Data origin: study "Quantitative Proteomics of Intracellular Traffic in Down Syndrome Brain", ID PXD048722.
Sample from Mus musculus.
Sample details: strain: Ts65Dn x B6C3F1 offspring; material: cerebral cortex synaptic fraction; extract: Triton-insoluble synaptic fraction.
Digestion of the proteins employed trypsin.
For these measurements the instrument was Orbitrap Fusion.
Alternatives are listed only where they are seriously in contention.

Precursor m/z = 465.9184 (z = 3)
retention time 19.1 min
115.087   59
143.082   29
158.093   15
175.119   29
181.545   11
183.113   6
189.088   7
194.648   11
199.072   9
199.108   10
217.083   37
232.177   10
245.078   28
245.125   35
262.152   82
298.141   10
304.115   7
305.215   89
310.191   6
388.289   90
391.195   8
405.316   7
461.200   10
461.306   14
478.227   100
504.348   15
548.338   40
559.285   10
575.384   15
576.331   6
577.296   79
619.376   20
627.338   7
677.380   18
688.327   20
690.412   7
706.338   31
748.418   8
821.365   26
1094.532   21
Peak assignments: a2+ (115.087), b2+ (143.082), y1-NH3+ (158.093), y1+ (175.119), internal SE-CO (189.088), internal SE-H2O (199.072), internal SE (217.083), internal DE (245.078), y2-NH3+ (245.125), y2+ (262.152), internal SES (304.115), whole tag (305.215), y3+ (391.195), y4-NH3+ (461.200), y4+ (478.227), internal AK(tmtpro) (504.348), internal K(tmtpro)D (548.338), y5-H2O+ (559.285), b3+ (575.384), y5+ (577.296), internal AK(tmtpro)D (619.376), y8++ (627.338), internal K(tmtpro)DE (677.380), y6-H2O+ (688.327), b4+ (690.412), y6+ (706.338), internal AK(tmtpro)DE (748.418), y7+ (821.365)
Peptide: AAK(tmtpro)DEVSESR
P(correct): 99%
Modifications: a TMTpro tag on K3
Formula: C51[13C]7H99N15[15N]2O22
Share of listed intensity explained: 81%
Cleavages seen: 8 of 9
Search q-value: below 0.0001
From protein: Neurofilament light polypeptide (Nefl, P08551)
Taxon: Mus musculus